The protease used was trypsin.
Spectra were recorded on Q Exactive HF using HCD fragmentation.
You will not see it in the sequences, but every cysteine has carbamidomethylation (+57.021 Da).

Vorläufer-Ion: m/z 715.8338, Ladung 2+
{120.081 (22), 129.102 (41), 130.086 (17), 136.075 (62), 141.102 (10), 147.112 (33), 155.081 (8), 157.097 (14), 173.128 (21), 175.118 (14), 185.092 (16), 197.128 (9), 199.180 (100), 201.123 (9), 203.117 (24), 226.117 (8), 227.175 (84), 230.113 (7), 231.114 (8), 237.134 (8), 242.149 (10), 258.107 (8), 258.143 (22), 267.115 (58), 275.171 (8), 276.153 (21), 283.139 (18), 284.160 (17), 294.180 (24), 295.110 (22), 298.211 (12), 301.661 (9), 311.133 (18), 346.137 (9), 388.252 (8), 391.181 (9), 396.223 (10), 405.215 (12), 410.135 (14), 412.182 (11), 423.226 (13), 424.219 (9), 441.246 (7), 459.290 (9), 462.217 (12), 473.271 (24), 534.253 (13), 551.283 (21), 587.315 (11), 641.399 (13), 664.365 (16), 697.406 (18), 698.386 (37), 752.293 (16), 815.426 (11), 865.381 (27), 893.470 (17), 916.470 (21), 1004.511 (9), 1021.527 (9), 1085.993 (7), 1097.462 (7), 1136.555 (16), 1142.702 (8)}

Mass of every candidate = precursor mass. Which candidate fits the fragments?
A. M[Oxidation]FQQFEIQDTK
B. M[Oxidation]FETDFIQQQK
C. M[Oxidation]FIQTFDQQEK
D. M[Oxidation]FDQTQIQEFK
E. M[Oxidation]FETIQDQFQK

It's D: M[Oxidation]FDQTQIQEFK. For the b and y ions, the match counts are 3 for A, 5 for B, 4 for C, 10 for D and 4 for E.

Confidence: 99%
Fragment matches:
  120.081 imm(F)
  129.102 y1-18
  130.086 y1-17
  147.112 y1
  231.114 b2-64
  267.115 a2
  294.180 y2
  295.110 b2
  346.137 b3-64
  405.215 y3-18
  410.135 b3
  423.226 y3
  534.253 y4-17
  551.283 y4
  664.365 y5
  893.470 y7
  1004.511 y8-17
  1021.527 y8
  1136.555 y9